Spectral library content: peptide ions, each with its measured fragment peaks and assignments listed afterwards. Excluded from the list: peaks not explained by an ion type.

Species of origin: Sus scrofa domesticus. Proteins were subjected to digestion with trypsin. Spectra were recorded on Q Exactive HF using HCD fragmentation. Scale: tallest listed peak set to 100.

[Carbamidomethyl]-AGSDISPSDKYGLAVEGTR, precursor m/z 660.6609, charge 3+
	1479.735/6 y14
	1392.717/32 y13
	1295.670/13 y12
	1208.625/14 y11
	1093.603/20 y10
	965.505/81 y9
	948.480/8 y9-NH3
	926.456/29 y18++
	917.955/9 y18-NH3++
	898.447/28 y17++ M+1
	897.944/19 y17++
	854.443/11 y16++
	802.441/100 y8
	797.418/12 y15++ M+1
	796.918/11 y15++
	745.422/18 y7
	740.875/60 y14++ M+1
	740.374/57 y14++
	731.870/8 y14-NH3++
	727.404/14 y7-H2O
	696.858/78 y13++
	688.348/7 y13-NH3++
	648.324/15 y12++
	632.337/53 y6
	591.281/11 int(PSDKY)
	588.266/7 b6
	561.301/32 y5
	547.302/14 y10++
	462.229/29 y4
	428.213/26 int(PSDK)
	403.182/6 int(SDIS)
	388.146/53 b4
	387.150/13 int(SPSD)
	370.134/14 b4-H2O
	333.188/33 y3
	316.153/7 int(SDI)
	300.119/17 int(PSD)
	273.120/7 b3
	260.088/8 int(GSD)
	244.129/13 int(DK)
	242.150/8 int(GLA)
	242.077/6 int(GSD-H2O)
	201.124/17 int(IS)
	186.088/37 b2
	185.092/8 int(SP)
	175.119/13 y1
	173.128/8 int(IS-CO)
	158.092/26 a2
	157.097/11 int(SP-CO)
Confidence: 0.90

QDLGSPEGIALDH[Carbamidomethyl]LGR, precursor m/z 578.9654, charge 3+
	1234.651/10 y11
	1137.595/21 y10
	1008.559/53 y9
	838.454/100 y7
	766.338/38 b8-H2O
	681.353/11 y13-NH3++
	661.344/11 y12++
	654.333/55 y5
	617.832/72 y11++
	609.326/10 y11-H2O++ M+1
	608.825/10 y11-H2O++
	572.964/13 parent-H2O+++
	569.312/18 y10++
	539.306/100 y4
	504.784/38 y9++
	483.221/13 b5-H2O
	476.279/10 y8++
	468.249/9 int(PEGIA)
	419.730/25 y7++
	397.210/12 int(PEGI)
	384.213/13 y6++
	345.225/27 y3
	340.148/22 b3-NH3
	339.168/10 b3-H2O
	327.671/12 y5++
	284.125/43 int(PEG)
	270.157/13 y4++
	244.093/40 b2
	232.141/26 y2
	227.067/17 b2-NH3
	226.083/34 b2-H2O
	216.098/11 a2
	175.119/34 y1
Confidence: 0.90

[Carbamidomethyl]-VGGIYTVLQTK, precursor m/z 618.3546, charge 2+
	1079.610/11 y10
	1022.586/6 y9
	965.562/2 y8
	852.482/16 y7
	834.477/3 y7-H2O
	689.419/10 y6
	648.333/1 b6
	630.321/2 b6-H2O
	588.375/4 y5
	489.303/9 y4
	477.273/1 int(IYTV)
	391.200/1 int(GGIY)
	384.224/5 b4
	376.219/6 y3
	364.187/1 int(YTV)
	359.191/4 y3-NH3
	358.208/4 y3-H2O
	356.229/8 a4
	346.176/4 int(YTV-H2O)
	343.198/1 int(LQT)
	341.219/1 int(VLQ)
	314.207/1 int(TVL)
	271.140/30 b3
	265.119/2 int(YT)
	248.160/7 y2
	247.108/2 int(YT-H2O)
	242.150/2 int(LQ)
	230.150/2 y2-H2O
	230.114/1 int(QT)
	228.135/2 int(GGI)
	214.119/21 b2
	213.160/1 int(VL)
	201.124/3 int(TV)
	186.124/7 a2
	185.165/1 int(VL-CO)
	183.113/2 int(TV-H2O)
	173.129/1 int(TV-CO)
	171.113/1 int(GI)
	147.113/4 y1
	143.118/4 int(GI-CO)
	136.076/8 imm(Y)
	130.087/2 y1-NH3
	129.102/100 a1
	101.071/1 imm(Q)
	86.097/23 imm(L/I)
Confidence: 0.85